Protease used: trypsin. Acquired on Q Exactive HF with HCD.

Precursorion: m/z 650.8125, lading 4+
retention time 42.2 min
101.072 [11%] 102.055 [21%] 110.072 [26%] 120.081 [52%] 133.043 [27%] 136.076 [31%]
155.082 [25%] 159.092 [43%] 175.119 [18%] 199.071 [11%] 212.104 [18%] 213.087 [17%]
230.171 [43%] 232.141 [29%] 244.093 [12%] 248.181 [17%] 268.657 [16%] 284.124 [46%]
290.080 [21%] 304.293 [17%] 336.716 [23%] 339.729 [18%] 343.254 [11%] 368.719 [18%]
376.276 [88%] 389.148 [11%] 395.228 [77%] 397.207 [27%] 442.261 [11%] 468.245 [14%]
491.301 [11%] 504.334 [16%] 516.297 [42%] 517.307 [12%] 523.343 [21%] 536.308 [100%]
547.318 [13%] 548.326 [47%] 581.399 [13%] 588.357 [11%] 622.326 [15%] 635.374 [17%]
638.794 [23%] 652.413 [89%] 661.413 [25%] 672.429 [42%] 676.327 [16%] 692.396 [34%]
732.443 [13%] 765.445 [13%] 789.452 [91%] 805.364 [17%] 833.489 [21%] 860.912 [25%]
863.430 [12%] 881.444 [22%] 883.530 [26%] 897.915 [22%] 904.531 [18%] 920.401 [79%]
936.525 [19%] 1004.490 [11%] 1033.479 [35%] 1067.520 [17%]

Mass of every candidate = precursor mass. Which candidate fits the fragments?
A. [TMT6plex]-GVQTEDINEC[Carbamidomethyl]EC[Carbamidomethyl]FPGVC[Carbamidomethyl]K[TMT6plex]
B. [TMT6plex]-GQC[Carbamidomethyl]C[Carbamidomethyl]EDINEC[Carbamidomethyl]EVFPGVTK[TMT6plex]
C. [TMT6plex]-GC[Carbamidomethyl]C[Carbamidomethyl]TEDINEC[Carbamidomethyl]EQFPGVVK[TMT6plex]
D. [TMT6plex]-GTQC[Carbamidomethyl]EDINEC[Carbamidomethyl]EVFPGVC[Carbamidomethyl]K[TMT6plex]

D, which is [TMT6plex]-GTQC[Carbamidomethyl]EDINEC[Carbamidomethyl]EVFPGVC[Carbamidomethyl]K[TMT6plex].

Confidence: almost certain, 99%
Labelled peaks:
101.072 → imm. Q
102.055 → imm. E
120.081 → imm. F
133.043 → imm. C(cam)
230.171 → intact tag
268.657 → y2^2
376.276 → y1
389.148 → internal C[Carbamidomethyl]EV
395.228 → y5^2
516.297 → b3
536.308 → y2
635.374 → y3
676.327 → b4
692.396 → y4
789.452 → y5
805.364 → b5
920.401 → b6
936.525 → y6
1033.479 → b7